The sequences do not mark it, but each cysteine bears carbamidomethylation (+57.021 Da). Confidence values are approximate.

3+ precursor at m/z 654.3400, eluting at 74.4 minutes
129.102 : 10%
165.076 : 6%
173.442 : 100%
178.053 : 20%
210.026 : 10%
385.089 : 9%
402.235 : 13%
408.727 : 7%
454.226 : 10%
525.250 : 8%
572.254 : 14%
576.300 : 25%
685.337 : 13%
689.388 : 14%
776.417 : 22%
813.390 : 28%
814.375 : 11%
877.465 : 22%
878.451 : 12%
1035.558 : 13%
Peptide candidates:
1. KACPDLQLSATSISSGPTK, fairly confident
Modifications: only the fixed ones
Molecular formula: C82H141N23O30S
Monoisotopic mass: 1959.9935 Da
Mass error: +2.4 ppm
Explained intensity: 43%
Organism: Mus musculus
Order taken from the database: K1-D5, L8-A10, G16-K19
What each peak is:
129.102  y1-18
402.235  y4
572.254  b5
576.300  y6
685.337  b6
689.388  y7
776.417  y8
813.390  b7
877.465  y9

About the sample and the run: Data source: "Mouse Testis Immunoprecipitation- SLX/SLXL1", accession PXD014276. The sample under study is from Mus musculus. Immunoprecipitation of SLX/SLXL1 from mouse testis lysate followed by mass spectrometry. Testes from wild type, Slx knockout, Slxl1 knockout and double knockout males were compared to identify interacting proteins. Sample conditions: material: testis lysate; treatment: SLX/SLXL1 antibody immunoprecipitation. The protease used was trypsin. Fragmented by HCD.